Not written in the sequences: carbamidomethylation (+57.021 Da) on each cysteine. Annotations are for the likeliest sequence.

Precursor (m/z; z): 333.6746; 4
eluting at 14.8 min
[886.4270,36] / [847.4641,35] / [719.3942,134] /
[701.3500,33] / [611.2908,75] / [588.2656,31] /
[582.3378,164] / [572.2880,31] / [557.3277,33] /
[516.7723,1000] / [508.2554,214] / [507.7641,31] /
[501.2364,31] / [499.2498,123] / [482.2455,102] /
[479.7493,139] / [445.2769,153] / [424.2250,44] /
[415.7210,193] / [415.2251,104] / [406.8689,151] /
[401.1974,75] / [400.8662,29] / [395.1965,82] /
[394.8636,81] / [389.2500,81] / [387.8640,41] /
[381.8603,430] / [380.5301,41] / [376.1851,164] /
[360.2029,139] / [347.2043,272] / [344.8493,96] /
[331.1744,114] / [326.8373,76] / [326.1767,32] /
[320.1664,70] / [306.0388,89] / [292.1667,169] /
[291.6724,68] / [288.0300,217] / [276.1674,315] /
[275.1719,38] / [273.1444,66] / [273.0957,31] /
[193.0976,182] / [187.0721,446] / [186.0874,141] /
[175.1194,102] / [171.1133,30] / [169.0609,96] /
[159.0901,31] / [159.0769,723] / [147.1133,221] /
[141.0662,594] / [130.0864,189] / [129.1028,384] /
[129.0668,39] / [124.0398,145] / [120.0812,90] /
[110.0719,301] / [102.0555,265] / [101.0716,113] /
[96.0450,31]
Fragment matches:
ion	m/z
y1+	147.11
y3+	275.17
y5+	445.28
y6+	582.34
y6++	291.67
y7+	719.39
y7++	360.20
y8+	847.46
y10++	516.77
y10+++	344.85
y11+++	387.86
y12+++	406.87
b2+	171.11
y1-H2O+	129.10
y1-NH3+	130.09
y8-NH3++	415.72
y9-NH3++	479.75
y10-NH3++	508.26
y11-H2O++	572.29
internal GGA	186.09
Q immonium	101.07
E immonium	102.06
H immonium	110.07
Best match: IGEGQQHHLGGAK
Chance of being right: 99%
Mods: none
Monoisotopic mass: 1330.6742 Da
Share of listed intensity explained: 43%
Cleavages seen: 9 of 12
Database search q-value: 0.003
Organism: Homo sapiens
Residues the ladder does not order: G4-Q5, L9-G10, G11-A12

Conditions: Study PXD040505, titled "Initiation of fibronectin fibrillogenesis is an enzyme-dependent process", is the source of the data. The sample under study is from Homo sapiens. The digesting enzyme was trypsin. The fragments were produced by HCD.